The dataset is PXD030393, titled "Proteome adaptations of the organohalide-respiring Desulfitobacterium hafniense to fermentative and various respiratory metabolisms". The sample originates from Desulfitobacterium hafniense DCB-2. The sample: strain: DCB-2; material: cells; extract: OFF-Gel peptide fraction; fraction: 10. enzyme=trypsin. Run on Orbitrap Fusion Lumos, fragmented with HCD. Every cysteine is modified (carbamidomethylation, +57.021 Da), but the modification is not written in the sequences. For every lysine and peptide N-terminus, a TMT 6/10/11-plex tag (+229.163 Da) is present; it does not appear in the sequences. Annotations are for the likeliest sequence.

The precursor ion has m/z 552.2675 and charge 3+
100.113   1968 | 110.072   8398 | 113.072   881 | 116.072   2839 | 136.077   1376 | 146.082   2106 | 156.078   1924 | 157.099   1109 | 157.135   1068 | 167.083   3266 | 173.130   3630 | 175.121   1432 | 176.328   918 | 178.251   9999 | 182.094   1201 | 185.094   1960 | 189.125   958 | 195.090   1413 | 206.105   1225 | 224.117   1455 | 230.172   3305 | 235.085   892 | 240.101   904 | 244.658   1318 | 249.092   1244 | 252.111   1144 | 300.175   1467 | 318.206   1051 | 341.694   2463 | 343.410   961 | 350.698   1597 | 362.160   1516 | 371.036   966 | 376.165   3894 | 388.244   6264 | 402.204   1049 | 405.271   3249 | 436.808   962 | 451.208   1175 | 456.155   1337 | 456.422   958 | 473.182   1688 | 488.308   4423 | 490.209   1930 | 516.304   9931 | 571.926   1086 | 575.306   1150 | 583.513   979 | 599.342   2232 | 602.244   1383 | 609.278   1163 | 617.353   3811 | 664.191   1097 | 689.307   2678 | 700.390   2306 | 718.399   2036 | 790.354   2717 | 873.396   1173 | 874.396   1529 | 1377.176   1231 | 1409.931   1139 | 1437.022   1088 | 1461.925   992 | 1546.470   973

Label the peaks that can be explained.
Imm-H (110.072) | Imm-Y (136.077) | cleaved tag (230.172) | y3 (376.165) | b2 (388.244) | AQNH internal (451.208) | y4-NH3 (473.182) | a3 (488.308) | y4 (490.209) | b3 (516.304) | b4-H2O (599.342) | b4 (617.353) | y6 (689.307) | b5-H2O (700.390) | b5 (718.399) | y7 (790.354) | y8-CH4SO (873.396)

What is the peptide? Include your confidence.
TGQTTM[Oxidation]TAQNHGY
Est. probability: 99%
Lower-ranked matches: none

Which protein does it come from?
Carbamoyl phosphate synthase small chain (carA, B8FT11), residues 288 to 300.

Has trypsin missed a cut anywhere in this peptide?
Zero.

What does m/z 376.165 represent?
The ion y3 accounts for m/z 376.165: the last 3 residues (HGY), charge 1+.

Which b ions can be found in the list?
b2, b3, b4 and b5.